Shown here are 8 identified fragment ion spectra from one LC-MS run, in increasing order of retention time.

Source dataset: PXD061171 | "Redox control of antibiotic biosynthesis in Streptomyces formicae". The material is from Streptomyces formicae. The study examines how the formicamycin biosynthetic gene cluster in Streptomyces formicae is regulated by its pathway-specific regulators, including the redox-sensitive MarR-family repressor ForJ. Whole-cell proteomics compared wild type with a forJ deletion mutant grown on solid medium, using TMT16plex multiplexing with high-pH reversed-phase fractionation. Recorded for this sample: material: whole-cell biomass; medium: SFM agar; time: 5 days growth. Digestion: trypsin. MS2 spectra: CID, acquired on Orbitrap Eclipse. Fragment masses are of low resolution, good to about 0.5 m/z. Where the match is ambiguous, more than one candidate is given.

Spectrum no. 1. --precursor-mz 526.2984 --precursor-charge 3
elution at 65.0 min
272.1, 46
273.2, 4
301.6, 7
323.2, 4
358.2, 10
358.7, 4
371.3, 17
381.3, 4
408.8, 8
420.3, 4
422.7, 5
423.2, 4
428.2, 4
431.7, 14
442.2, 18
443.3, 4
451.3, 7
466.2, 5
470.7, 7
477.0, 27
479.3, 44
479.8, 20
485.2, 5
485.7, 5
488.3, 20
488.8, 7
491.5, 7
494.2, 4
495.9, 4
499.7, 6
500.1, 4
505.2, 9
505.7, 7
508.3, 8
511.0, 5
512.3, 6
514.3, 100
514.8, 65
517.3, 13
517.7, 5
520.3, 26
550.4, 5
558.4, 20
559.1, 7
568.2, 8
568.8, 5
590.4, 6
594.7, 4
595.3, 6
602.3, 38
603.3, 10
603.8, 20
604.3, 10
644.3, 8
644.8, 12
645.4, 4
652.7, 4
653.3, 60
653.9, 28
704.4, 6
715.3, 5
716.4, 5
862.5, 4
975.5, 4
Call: (tmtpro)-ATLNGTLC(cam)AVPR, confident
Fragment annotation:
272.1, 46 <y(2)>
273.2, 4 <n/a>
301.6, 7 <n/a>
323.2, 4 <n/a>
358.2, 10 <y(6)++>
358.7, 4 <n/a>
371.3, 17 <y(3)>
381.3, 4 <n/a>
408.8, 8 <y(7)++>
420.3, 4 <n/a>
422.7, 5 <n/a>
423.2, 4 <n/a>
428.2, 4 <n/a>
431.7, 14 <b(6)++>
442.2, 18 <y(4)>
443.3, 4 <y(4) M+1>
451.3, 7 <n/a>
466.2, 5 <n/a>
470.7, 7 <n/a>
477.0, 27 <n/a>
479.3, 44 <b(7)-H2O++>
479.8, 20 <n/a>
485.2, 5 <n/a>
485.7, 5 <n/a>
488.3, 20 <b(7)++>
488.8, 7 <n/a>
491.5, 7 <n/a>
494.2, 4 <y(9)++>
495.9, 4 <n/a>
499.7, 6 <n/a>
500.1, 4 <n/a>
505.2, 9 <n/a>
505.7, 7 <n/a>
508.3, 8 <n/a>
511.0, 5 <n/a>
512.3, 6 <n/a>
514.3, 100 <n/a>
514.8, 65 <n/a>
517.3, 13 <n/a>
517.7, 5 <n/a>
520.3, 26 <precursor-H2O+++>
550.4, 5 <n/a>
558.4, 20 <n/a>
559.1, 7 <n/a>
568.2, 8 <n/a>
568.8, 5 <n/a>
590.4, 6 <b(3)>
594.7, 4 <n/a>
595.3, 6 <n/a>
602.3, 38 <y(5)>
603.3, 10 <y(5) M+1>
603.8, 20 <b(9)++>
604.3, 10 <n/a>
644.3, 8 <n/a>
644.8, 12 <b(10)-H2O++ or b(10)-NH3++>
645.4, 4 <n/a>
652.7, 4 <n/a>
653.3, 60 <b(10)++>
653.9, 28 <n/a>
704.4, 6 <b(4)>
715.3, 5 <y(6)>
716.4, 5 <n/a>
862.5, 4 <b(6)>
975.5, 4 <b(7)>

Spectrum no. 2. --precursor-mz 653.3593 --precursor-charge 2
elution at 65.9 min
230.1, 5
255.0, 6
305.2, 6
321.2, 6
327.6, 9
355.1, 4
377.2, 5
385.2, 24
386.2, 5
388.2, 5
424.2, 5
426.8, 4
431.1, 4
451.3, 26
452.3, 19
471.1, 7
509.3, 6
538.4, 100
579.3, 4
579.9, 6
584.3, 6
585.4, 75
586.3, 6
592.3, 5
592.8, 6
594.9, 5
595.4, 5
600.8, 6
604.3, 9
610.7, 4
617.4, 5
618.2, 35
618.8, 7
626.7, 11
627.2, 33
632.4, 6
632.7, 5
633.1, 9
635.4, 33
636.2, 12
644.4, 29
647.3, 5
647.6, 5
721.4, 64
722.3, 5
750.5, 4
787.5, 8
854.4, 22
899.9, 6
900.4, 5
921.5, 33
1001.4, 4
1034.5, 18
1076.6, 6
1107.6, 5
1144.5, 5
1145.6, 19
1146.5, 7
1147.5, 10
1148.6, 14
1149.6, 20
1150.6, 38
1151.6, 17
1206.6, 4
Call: (tmtpro)-FGPDAELPR, fairly confident
Fragment annotation:
230.1, 5 <n/a>
255.0, 6 <y(2)-NH3>
305.2, 6 <n/a>
321.2, 6 <n/a>
327.6, 9 <n/a>
355.1, 4 <n/a>
377.2, 5 <n/a>
385.2, 24 <y(3)>
386.2, 5 <y(3) M+1>
388.2, 5 <n/a>
424.2, 5 <a(1)>
426.8, 4 <n/a>
431.1, 4 <n/a>
451.3, 26 <n/a>
452.3, 19 <b(1)>
471.1, 7 <n/a>
509.3, 6 <b(2)>
538.4, 100 <n/a>
579.3, 4 <n/a>
579.9, 6 <n/a>
584.3, 6 <n/a>
585.4, 75 <y(5)>
586.3, 6 <y(5) M+1>
592.3, 5 <n/a>
592.8, 6 <n/a>
594.9, 5 <n/a>
595.4, 5 <n/a>
600.8, 6 <n/a>
604.3, 9 <n/a>
610.7, 4 <n/a>
617.4, 5 <n/a>
618.2, 35 <n/a>
618.8, 7 <n/a>
626.7, 11 <n/a>
627.2, 33 <n/a>
632.4, 6 <n/a>
632.7, 5 <n/a>
633.1, 9 <n/a>
635.4, 33 <n/a>
636.2, 12 <n/a>
644.4, 29 <precursor-H2O++>
647.3, 5 <n/a>
647.6, 5 <n/a>
721.4, 64 <b(4)>
722.3, 5 <b(4) M+1>
750.5, 4 <n/a>
787.5, 8 <n/a>
854.4, 22 <y(8)>
899.9, 6 <n/a>
900.4, 5 <n/a>
921.5, 33 <b(6)>
1001.4, 4 <n/a>
1034.5, 18 <b(7)>
1076.6, 6 <n/a>
1107.6, 5 <n/a>
1144.5, 5 <n/a>
1145.6, 19 <n/a>
1146.5, 7 <n/a>
1147.5, 10 <n/a>
1148.6, 14 <n/a>
1149.6, 20 <n/a>
1150.6, 38 <n/a>
1151.6, 17 <n/a>
1206.6, 4 <n/a>

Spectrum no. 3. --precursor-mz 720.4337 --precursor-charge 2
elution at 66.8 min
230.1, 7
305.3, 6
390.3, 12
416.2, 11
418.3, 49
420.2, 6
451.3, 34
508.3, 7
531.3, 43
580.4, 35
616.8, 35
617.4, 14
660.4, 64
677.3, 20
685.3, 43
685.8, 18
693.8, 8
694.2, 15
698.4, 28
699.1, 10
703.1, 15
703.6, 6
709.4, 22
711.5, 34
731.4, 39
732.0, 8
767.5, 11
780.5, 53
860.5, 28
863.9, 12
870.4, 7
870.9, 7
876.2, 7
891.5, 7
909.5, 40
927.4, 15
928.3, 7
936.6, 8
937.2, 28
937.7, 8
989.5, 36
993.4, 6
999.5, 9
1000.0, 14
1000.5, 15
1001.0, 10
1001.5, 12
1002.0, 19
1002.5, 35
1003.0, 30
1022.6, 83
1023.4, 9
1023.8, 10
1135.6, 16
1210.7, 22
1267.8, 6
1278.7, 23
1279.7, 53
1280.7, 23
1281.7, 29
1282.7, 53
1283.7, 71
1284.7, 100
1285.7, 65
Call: (tmtpro)-LLEAEEK(tmtpro), confident
Fragment annotation:
230.1, 7 <n/a>
305.3, 6 <n/a>
390.3, 12 <a(1)>
416.2, 11 <n/a>
418.3, 49 <b(1)>
420.2, 6 <n/a>
451.3, 34 <y(1)>
508.3, 7 <n/a>
531.3, 43 <b(2)>
580.4, 35 <y(2)>
616.8, 35 <n/a>
617.4, 14 <n/a>
660.4, 64 <b(3)>
677.3, 20 <n/a>
685.3, 43 <n/a>
685.8, 18 <n/a>
693.8, 8 <n/a>
694.2, 15 <n/a>
698.4, 28 <n/a>
699.1, 10 <n/a>
703.1, 15 <n/a>
703.6, 6 <a(4)>
709.4, 22 <y(3)>
711.5, 34 <precursor-H2O++>
731.4, 39 <b(4)>
732.0, 8 <n/a>
767.5, 11 <n/a>
780.5, 53 <y(4)>
860.5, 28 <b(5)>
863.9, 12 <n/a>
870.4, 7 <n/a>
870.9, 7 <n/a>
876.2, 7 <n/a>
891.5, 7 <y(5)-H2O>
909.5, 40 <y(5)>
927.4, 15 <n/a>
928.3, 7 <n/a>
936.6, 8 <n/a>
937.2, 28 <n/a>
937.7, 8 <n/a>
989.5, 36 <b(6)>
993.4, 6 <n/a>
999.5, 9 <n/a>
1000.0, 14 <n/a>
1000.5, 15 <n/a>
1001.0, 10 <n/a>
1001.5, 12 <n/a>
1002.0, 19 <n/a>
1002.5, 35 <n/a>
1003.0, 30 <n/a>
1022.6, 83 <y(6)>
1023.4, 9 <y(6) M+1>
1023.8, 10 <n/a>
1135.6, 16 <n/a>
1210.7, 22 <n/a>
1267.8, 6 <n/a>
1278.7, 23 <n/a>
1279.7, 53 <n/a>
1280.7, 23 <n/a>
1281.7, 29 <n/a>
1282.7, 53 <n/a>
1283.7, 71 <n/a>
1284.7, 100 <n/a>
1285.7, 65 <n/a>

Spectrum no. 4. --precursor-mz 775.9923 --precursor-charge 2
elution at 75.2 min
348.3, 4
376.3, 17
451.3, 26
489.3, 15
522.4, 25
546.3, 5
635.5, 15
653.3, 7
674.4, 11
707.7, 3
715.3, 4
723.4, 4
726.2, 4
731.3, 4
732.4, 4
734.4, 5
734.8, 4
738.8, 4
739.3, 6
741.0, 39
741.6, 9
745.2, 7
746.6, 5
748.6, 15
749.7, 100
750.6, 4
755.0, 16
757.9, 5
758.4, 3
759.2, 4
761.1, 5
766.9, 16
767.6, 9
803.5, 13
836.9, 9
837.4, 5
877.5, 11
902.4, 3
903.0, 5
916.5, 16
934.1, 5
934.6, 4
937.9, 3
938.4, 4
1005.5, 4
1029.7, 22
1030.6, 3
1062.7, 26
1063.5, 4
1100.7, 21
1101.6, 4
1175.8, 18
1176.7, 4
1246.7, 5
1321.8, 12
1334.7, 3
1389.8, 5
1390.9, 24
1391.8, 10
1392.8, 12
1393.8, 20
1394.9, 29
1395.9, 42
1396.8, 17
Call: (tmtpro)-AIGQELLAK(tmtpro), confident
Fragment annotation:
348.3, 4 <a(1)>
376.3, 17 <b(1)>
451.3, 26 <y(1)>
489.3, 15 <b(2)>
522.4, 25 <y(2)>
546.3, 5 <b(3)>
635.5, 15 <y(3)>
653.3, 7 <n/a>
674.4, 11 <b(4)>
707.7, 3 <n/a>
715.3, 4 <n/a>
723.4, 4 <n/a>
726.2, 4 <n/a>
731.3, 4 <n/a>
732.4, 4 <n/a>
734.4, 5 <n/a>
734.8, 4 <n/a>
738.8, 4 <n/a>
739.3, 6 <n/a>
741.0, 39 <n/a>
741.6, 9 <n/a>
745.2, 7 <n/a>
746.6, 5 <n/a>
748.6, 15 <y(4)>
749.7, 100 <n/a>
750.6, 4 <n/a>
755.0, 16 <n/a>
757.9, 5 <n/a>
758.4, 3 <n/a>
759.2, 4 <n/a>
761.1, 5 <n/a>
766.9, 16 <precursor-H2O++>
767.6, 9 <n/a>
803.5, 13 <b(5)>
836.9, 9 <n/a>
837.4, 5 <n/a>
877.5, 11 <y(5)>
902.4, 3 <n/a>
903.0, 5 <n/a>
916.5, 16 <b(6)>
934.1, 5 <n/a>
934.6, 4 <n/a>
937.9, 3 <n/a>
938.4, 4 <n/a>
1005.5, 4 <n/a>
1029.7, 22 <b(7)>
1030.6, 3 <b(7) M+1>
1062.7, 26 <y(7)>
1063.5, 4 <y(7) M+1>
1100.7, 21 <b(8)>
1101.6, 4 <b(8) M+1>
1175.8, 18 <y(8)>
1176.7, 4 <y(8) M+1>
1246.7, 5 <n/a>
1321.8, 12 <n/a>
1334.7, 3 <n/a>
1389.8, 5 <n/a>
1390.9, 24 <n/a>
1391.8, 10 <n/a>
1392.8, 12 <n/a>
1393.8, 20 <n/a>
1394.9, 29 <n/a>
1395.9, 42 <n/a>
1396.8, 17 <n/a>

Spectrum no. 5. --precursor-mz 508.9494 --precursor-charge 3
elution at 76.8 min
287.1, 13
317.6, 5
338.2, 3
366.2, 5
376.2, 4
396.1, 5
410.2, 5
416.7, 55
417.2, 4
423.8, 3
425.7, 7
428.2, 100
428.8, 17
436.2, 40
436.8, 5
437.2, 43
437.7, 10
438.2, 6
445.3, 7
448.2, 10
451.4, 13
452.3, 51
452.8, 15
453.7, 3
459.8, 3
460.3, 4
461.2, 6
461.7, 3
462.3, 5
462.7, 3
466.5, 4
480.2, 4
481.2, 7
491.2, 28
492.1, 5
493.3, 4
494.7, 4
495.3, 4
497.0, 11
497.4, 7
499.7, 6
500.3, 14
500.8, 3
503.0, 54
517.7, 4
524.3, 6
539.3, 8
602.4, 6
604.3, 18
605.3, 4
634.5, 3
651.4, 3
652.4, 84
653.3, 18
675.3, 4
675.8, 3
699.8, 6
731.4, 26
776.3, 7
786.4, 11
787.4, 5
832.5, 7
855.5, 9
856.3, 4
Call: (tmtpro)-FSLPTAIDNSR, confident
Fragment annotation:
287.1, 13 <n/a>
317.6, 5 <n/a>
338.2, 3 <y(6)++>
366.2, 5 <n/a>
376.2, 4 <y(3)>
396.1, 5 <n/a>
410.2, 5 <n/a>
416.7, 55 <b(5)-H2O++>
417.2, 4 <n/a>
423.8, 3 <n/a>
425.7, 7 <n/a>
428.2, 100 <y(8)-H2O++>
428.8, 17 <n/a>
436.2, 40 <n/a>
436.8, 5 <n/a>
437.2, 43 <y(8)++>
437.7, 10 <n/a>
438.2, 6 <n/a>
445.3, 7 <n/a>
448.2, 10 <n/a>
451.4, 13 <n/a>
452.3, 51 <b(1)>
452.8, 15 <n/a>
453.7, 3 <n/a>
459.8, 3 <n/a>
460.3, 4 <n/a>
461.2, 6 <n/a>
461.7, 3 <n/a>
462.3, 5 <n/a>
462.7, 3 <n/a>
466.5, 4 <n/a>
480.2, 4 <n/a>
481.2, 7 <n/a>
491.2, 28 <y(4)>
492.1, 5 <y(4) M+1>
493.3, 4 <n/a>
494.7, 4 <n/a>
495.3, 4 <n/a>
497.0, 11 <n/a>
497.4, 7 <n/a>
499.7, 6 <n/a>
500.3, 14 <n/a>
500.8, 3 <n/a>
503.0, 54 <precursor-H2O+++>
517.7, 4 <n/a>
524.3, 6 <n/a>
539.3, 8 <b(2)>
602.4, 6 <n/a>
604.3, 18 <y(5)>
605.3, 4 <y(5) M+1>
634.5, 3 <n/a>
651.4, 3 <n/a>
652.4, 84 <b(3)>
653.3, 18 <b(3) M+1>
675.3, 4 <y(6)>
675.8, 3 <n/a>
699.8, 6 <n/a>
731.4, 26 <b(4)-H2O>
776.3, 7 <y(7)>
786.4, 11 <n/a>
787.4, 5 <n/a>
832.5, 7 <n/a>
855.5, 9 <y(8)-H2O>
856.3, 4 <y(8)-H2O M+1>

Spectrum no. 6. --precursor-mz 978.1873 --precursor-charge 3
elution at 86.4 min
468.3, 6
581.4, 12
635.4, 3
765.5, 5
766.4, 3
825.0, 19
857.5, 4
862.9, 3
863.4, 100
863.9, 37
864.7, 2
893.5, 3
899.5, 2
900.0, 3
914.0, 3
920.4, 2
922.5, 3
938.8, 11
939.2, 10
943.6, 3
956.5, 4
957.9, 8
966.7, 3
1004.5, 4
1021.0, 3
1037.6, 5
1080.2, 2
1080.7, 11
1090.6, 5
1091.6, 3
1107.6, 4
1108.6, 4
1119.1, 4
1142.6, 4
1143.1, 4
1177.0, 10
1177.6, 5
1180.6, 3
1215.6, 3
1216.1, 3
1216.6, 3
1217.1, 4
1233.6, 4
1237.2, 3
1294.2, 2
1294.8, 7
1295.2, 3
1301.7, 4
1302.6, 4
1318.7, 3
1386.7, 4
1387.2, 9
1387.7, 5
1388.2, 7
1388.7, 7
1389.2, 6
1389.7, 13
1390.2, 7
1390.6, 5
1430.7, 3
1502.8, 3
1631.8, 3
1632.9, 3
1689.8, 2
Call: (tmtpro)-YLPSPLDVEAIEGHDVK(tmtpro)DPET, confident
Fragment annotation:
468.3, 6 <b(1)>
581.4, 12 <b(2)>
635.4, 3 <n/a>
765.5, 5 <b(4)>
766.4, 3 <b(4) M+1>
825.0, 19 <b(17)+++>
857.5, 4 <n/a>
862.9, 3 <n/a>
863.4, 100 <b(18)+++ or y(13)-H2O++>
863.9, 37 <n/a>
864.7, 2 <n/a>
893.5, 3 <y(5)>
899.5, 2 <n/a>
900.0, 3 <n/a>
914.0, 3 <n/a>
920.4, 2 <n/a>
922.5, 3 <n/a>
938.8, 11 <b(20)+++>
939.2, 10 <n/a>
943.6, 3 <n/a>
956.5, 4 <n/a>
957.9, 8 <n/a>
966.7, 3 <n/a>
1004.5, 4 <n/a>
1021.0, 3 <n/a>
1037.6, 5 <n/a>
1080.2, 2 <n/a>
1080.7, 11 <n/a>
1090.6, 5 <n/a>
1091.6, 3 <n/a>
1107.6, 4 <y(7)>
1108.6, 4 <y(7) M+1>
1119.1, 4 <n/a>
1142.6, 4 <n/a>
1143.1, 4 <n/a>
1177.0, 10 <y(19)++>
1177.6, 5 <n/a>
1180.6, 3 <n/a>
1215.6, 3 <n/a>
1216.1, 3 <n/a>
1216.6, 3 <n/a>
1217.1, 4 <n/a>
1233.6, 4 <n/a>
1237.2, 3 <n/a>
1294.2, 2 <b(18)++>
1294.8, 7 <n/a>
1295.2, 3 <n/a>
1301.7, 4 <y(9)>
1302.6, 4 <n/a>
1318.7, 3 <b(9)>
1386.7, 4 <n/a>
1387.2, 9 <n/a>
1387.7, 5 <n/a>
1388.2, 7 <n/a>
1388.7, 7 <n/a>
1389.2, 6 <n/a>
1389.7, 13 <b(10)>
1390.2, 7 <n/a>
1390.6, 5 <n/a>
1430.7, 3 <y(10)>
1502.8, 3 <b(11)>
1631.8, 3 <n/a>
1632.9, 3 <n/a>
1689.8, 2 <n/a>

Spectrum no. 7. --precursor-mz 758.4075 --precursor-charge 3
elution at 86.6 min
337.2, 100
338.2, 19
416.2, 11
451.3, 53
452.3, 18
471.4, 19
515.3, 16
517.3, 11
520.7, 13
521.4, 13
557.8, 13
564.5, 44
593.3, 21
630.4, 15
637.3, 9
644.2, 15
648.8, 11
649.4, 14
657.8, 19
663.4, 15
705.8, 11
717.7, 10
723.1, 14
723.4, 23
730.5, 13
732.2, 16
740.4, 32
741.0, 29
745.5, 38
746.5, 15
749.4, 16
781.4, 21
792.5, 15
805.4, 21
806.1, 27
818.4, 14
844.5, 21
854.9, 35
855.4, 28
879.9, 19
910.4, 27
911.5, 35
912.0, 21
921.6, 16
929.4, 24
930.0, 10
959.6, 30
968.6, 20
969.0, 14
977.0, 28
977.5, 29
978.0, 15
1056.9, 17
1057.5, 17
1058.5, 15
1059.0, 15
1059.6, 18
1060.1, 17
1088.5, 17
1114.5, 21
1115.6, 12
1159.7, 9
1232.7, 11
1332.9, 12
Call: (tmtpro)-LVIDVDEAGFEHEVLQR, confident
Fragment annotation:
337.2, 100 <n/a>
338.2, 19 <n/a>
416.2, 11 <y(3)>
451.3, 53 <n/a>
452.3, 18 <n/a>
471.4, 19 <n/a>
515.3, 16 <y(4)>
517.3, 11 <b(2)>
520.7, 13 <n/a>
521.4, 13 <n/a>
557.8, 13 <y(9)++>
564.5, 44 <n/a>
593.3, 21 <y(10)++>
630.4, 15 <b(3)>
637.3, 9 <n/a>
644.2, 15 <y(5)>
648.8, 11 <n/a>
649.4, 14 <n/a>
657.8, 19 <y(11)++>
663.4, 15 <n/a>
705.8, 11 <n/a>
717.7, 10 <n/a>
723.1, 14 <n/a>
723.4, 23 <n/a>
730.5, 13 <n/a>
732.2, 16 <n/a>
740.4, 32 <n/a>
741.0, 29 <n/a>
745.5, 38 <b(4)>
746.5, 15 <b(4) M+1>
749.4, 16 <n/a>
781.4, 21 <y(6)>
792.5, 15 <n/a>
805.4, 21 <n/a>
806.1, 27 <n/a>
818.4, 14 <n/a>
844.5, 21 <b(5)>
854.9, 35 <n/a>
855.4, 28 <n/a>
879.9, 19 <b(13)++>
910.4, 27 <y(7)>
911.5, 35 <n/a>
912.0, 21 <n/a>
921.6, 16 <n/a>
929.4, 24 <b(14)++>
930.0, 10 <n/a>
959.6, 30 <b(6)>
968.6, 20 <n/a>
969.0, 14 <n/a>
977.0, 28 <b(15)-H2O++>
977.5, 29 <n/a>
978.0, 15 <n/a>
1056.9, 17 <n/a>
1057.5, 17 <y(8)>
1058.5, 15 <n/a>
1059.0, 15 <n/a>
1059.6, 18 <n/a>
1060.1, 17 <n/a>
1088.5, 17 <b(7)>
1114.5, 21 <y(9)>
1115.6, 12 <y(9) M+1>
1159.7, 9 <b(8)>
1232.7, 11 <n/a>
1332.9, 12 <n/a>

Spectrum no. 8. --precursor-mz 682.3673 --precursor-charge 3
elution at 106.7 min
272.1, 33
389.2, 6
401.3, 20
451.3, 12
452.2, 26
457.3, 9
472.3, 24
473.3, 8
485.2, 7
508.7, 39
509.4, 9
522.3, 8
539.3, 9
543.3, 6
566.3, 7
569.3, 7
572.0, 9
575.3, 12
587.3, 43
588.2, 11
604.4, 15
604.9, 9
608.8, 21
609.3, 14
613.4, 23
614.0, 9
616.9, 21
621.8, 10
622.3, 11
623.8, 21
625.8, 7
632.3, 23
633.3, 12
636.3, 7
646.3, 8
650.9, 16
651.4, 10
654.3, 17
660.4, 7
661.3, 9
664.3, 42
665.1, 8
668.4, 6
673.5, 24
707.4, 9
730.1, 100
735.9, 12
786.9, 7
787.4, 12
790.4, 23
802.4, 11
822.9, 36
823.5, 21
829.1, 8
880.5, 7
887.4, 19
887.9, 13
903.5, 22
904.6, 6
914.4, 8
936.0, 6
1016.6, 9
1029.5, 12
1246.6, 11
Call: (tmtpro)-GELWLLDDLVDAEPR, confident
Fragment annotation:
272.1, 33 <y(2)>
389.2, 6 <n/a>
401.3, 20 <y(3)>
451.3, 12 <n/a>
452.2, 26 <n/a>
457.3, 9 <n/a>
472.3, 24 <y(4)>
473.3, 8 <n/a>
485.2, 7 <n/a>
508.7, 39 <b(6)++>
509.4, 9 <n/a>
522.3, 8 <n/a>
539.3, 9 <n/a>
543.3, 6 <n/a>
566.3, 7 <b(7)++>
569.3, 7 <y(5)-H2O>
572.0, 9 <y(10)++>
575.3, 12 <n/a>
587.3, 43 <y(5)>
588.2, 11 <y(5) M+1>
604.4, 15 <b(3)>
604.9, 9 <n/a>
608.8, 21 <n/a>
609.3, 14 <n/a>
613.4, 23 <n/a>
614.0, 9 <n/a>
616.9, 21 <n/a>
621.8, 10 <n/a>
622.3, 11 <n/a>
623.8, 21 <b(8)++>
625.8, 7 <n/a>
632.3, 23 <n/a>
633.3, 12 <n/a>
636.3, 7 <n/a>
646.3, 8 <n/a>
650.9, 16 <n/a>
651.4, 10 <n/a>
654.3, 17 <n/a>
660.4, 7 <n/a>
661.3, 9 <n/a>
664.3, 42 <n/a>
665.1, 8 <n/a>
668.4, 6 <y(6)-H2O>
673.5, 24 <n/a>
707.4, 9 <n/a>
730.1, 100 <b(10)++>
735.9, 12 <n/a>
786.9, 7 <n/a>
787.4, 12 <b(11)++>
790.4, 23 <b(4)>
802.4, 11 <n/a>
822.9, 36 <b(12)++>
823.5, 21 <n/a>
829.1, 8 <n/a>
880.5, 7 <n/a>
887.4, 19 <b(13)++>
887.9, 13 <n/a>
903.5, 22 <b(5)>
904.6, 6 <b(5) M+1>
914.4, 8 <y(8)>
936.0, 6 <b(14)++>
1016.6, 9 <b(6)>
1029.5, 12 <y(9)>
1246.6, 11 <b(8)>